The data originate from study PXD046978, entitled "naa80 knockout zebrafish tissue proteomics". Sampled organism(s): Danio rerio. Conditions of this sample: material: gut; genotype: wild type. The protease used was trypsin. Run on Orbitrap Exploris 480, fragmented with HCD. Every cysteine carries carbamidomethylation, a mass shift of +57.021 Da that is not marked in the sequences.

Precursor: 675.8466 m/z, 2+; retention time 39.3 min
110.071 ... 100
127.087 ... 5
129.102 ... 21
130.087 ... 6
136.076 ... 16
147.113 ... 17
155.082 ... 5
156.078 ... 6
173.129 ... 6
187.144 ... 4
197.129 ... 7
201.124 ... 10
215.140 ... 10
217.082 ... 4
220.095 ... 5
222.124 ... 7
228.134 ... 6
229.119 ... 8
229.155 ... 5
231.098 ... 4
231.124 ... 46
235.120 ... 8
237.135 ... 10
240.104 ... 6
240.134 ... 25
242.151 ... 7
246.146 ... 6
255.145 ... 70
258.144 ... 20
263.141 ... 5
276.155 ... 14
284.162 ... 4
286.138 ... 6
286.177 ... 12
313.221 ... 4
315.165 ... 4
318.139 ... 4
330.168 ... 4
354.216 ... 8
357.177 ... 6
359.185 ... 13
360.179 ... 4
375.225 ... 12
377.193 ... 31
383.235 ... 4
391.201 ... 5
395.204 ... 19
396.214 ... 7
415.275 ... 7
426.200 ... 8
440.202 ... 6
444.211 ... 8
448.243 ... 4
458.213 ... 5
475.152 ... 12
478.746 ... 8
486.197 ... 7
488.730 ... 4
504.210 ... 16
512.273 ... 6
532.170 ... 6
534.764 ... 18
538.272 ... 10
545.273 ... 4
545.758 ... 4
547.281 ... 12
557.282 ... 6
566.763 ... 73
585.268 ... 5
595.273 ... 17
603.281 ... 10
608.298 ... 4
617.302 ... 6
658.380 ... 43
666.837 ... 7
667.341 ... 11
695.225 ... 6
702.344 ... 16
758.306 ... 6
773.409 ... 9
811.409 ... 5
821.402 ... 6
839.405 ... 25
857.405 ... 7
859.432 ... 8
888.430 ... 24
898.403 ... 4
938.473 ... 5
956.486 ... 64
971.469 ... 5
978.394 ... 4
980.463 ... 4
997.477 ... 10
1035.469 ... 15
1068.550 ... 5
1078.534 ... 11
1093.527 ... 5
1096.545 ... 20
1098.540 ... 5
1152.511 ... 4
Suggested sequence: EKHPGSFDVVHV [0.99]
Mods: none; Monoisotopic mass: 1349.6728 Da; Share of listed intensity explained: 41%; Backbone bonds with an ion: 7 of 11; Protein match: Small ribosomal subunit protein eS4 (rps4x, Q642H9); Residues: 199-210; Cleavage: one end was not made by the enzyme; Order not fixed by the main ion series: E1-K2, G5-D8
Peak assignments: 255.145: y2+ | 354.216: y3+ | 859.432: y8+ | 956.486: y9+ | 478.746: y9++ | 1093.527: y10+ | 547.281: y10++ | 258.144: b2+ | 395.204: b3+ | 898.403: b8+ | 997.477: b9+ | 1096.545: b10+ | 617.302: b11++ | 237.135: y2-H2O+ | 938.473: y9-H2O+ | 538.272: y10-H2O++ | 240.134: b2-H2O+ | 377.193: b3-H2O+ | 980.463: b9-NH3+ | 1078.534: b10-H2O+ | 608.298: b11-H2O++ | 1068.550: a10+ | 666.837: p-H2O++ | 667.341: p-NH3++ | 504.210: int PGSFD | 603.281: int PGSFDV | 110.071: Imm-H